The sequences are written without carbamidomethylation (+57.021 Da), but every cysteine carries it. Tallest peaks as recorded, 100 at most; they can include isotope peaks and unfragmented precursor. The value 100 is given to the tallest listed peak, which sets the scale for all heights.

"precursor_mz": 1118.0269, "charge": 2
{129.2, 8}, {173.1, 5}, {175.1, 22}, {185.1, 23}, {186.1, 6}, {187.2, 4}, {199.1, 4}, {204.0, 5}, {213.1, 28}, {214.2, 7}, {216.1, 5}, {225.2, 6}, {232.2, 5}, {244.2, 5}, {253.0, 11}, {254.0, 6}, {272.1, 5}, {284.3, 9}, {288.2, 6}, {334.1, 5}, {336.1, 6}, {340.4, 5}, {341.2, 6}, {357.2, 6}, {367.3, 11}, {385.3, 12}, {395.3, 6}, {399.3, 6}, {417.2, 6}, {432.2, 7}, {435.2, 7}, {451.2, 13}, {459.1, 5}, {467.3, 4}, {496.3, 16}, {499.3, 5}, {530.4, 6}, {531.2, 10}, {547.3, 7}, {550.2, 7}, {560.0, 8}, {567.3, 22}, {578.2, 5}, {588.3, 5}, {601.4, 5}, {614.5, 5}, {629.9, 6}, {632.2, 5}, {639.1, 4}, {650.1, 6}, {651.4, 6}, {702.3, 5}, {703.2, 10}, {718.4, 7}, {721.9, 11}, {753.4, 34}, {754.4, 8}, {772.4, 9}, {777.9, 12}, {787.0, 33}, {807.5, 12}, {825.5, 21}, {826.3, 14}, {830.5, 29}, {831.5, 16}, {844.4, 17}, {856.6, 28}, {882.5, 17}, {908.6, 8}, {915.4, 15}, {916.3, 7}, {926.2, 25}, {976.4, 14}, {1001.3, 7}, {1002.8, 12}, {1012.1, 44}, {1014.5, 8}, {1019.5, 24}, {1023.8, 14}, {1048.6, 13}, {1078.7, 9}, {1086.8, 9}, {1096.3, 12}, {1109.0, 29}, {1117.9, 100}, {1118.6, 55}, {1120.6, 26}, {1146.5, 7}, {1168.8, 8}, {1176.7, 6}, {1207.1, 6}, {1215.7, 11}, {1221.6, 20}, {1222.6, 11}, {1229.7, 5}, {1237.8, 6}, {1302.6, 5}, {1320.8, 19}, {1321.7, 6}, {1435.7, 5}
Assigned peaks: 175.1 [y1 +R]; 395.3 [y3 +GY]; 496.3 [y4 +T]; 567.3 [y5 +A]; 753.4 [y6 +W]; 882.5 [y7 +E]; 1019.5 [y8 +H]; 1120.6 [y9 +T]; 1221.6 [y10 +T]; 1320.8 [y11 +V]; 1435.7 [y12 +D]; 718.4 [y12^2]; 787.0 [y13^2 +H]; 844.4 [y14^2 +D]; 926.2 [y15^2 +Y]; 976.4 [y16^2 +T]; 1012.1 [y17^2 +A]; 213.1 [b2 +LV]; 284.3 [b3 +A]; 385.3 [b4 +T]; 915.4 [b8]; 1014.5 [b9 +V]; 550.2 [y5-17]; 1302.6 [y11-18]; 367.3 [b4-18]; 185.1 [a2]; 357.2 [a4]; 772.4 [a7]; 1109.0 [parent-18^2]; 754.4 [y6+i]; 916.3 [b8+i]; 1222.6 [y10+i]; 1321.7 [y11+i]
Ranking:
1. LVATYDHDVTTHEWATGYR (almost certain)
Modified residues: none | Bond coverage: 16 of 18 | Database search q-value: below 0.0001 | Taxon: Mycolicibacterium smegmatis

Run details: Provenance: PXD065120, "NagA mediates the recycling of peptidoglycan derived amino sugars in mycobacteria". Sample from Mycolicibacterium smegmatis. The sample: material: whole cells; medium: Middlebrook 7H9; time: mid-exponential phase (OD600 0.8); genotype: nagA deletion mutant. Proteins were digested with trypsin. Mass spectrometer used: Orbitrap Fusion. Fragments were measured at unit resolution, so match them within 0.5 m/z.